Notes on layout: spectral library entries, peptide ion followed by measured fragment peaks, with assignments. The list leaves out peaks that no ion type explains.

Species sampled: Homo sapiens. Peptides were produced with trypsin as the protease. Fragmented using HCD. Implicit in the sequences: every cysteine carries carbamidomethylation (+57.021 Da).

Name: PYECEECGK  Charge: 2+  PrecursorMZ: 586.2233
233.129: 100 <a2>
911.328: 61 <y7>
1074.371: 52 <y8>
136.076: 40 <imm. Y>
261.124: 40 <b2>
129.102: 36 <y1-H2O>
147.113: 18 <y1>
102.055: 17 <imm. E>
247.109: 14 <y4 2+>
204.135: 12 <y2>
893.305: 12 <y7-H2O>
293.114: 11 <int(YE)>
130.087: 11 <y1-NH3>
782.276: 11 <y6>
364.164: 11 <y3>
275.101: 9 <int(YE-H2O)>
Match confidence: high

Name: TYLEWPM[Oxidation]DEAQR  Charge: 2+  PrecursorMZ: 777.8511
862.374: 100 <y7>
265.119: 78 <b2>
1048.451: 58 <y8>
237.124: 41 <a2>
507.248: 39 <b4>
378.203: 26 <b3>
515.725: 25 <y8-H2O 2+>
1177.495: 25 <y9>
1030.450: 21 <y8-H2O>
693.321: 18 <b5>
303.179: 11 <y2>
798.374: 11 <y7-CH4SO>
645.791: 9 <y10 2+>
524.730: 8 <y8 2+>
1290.587: 8 <y10>
243.134: 8 <int(LE)>
374.217: 5 <y3>
159.091: 4 <imm. W>
Match confidence: very high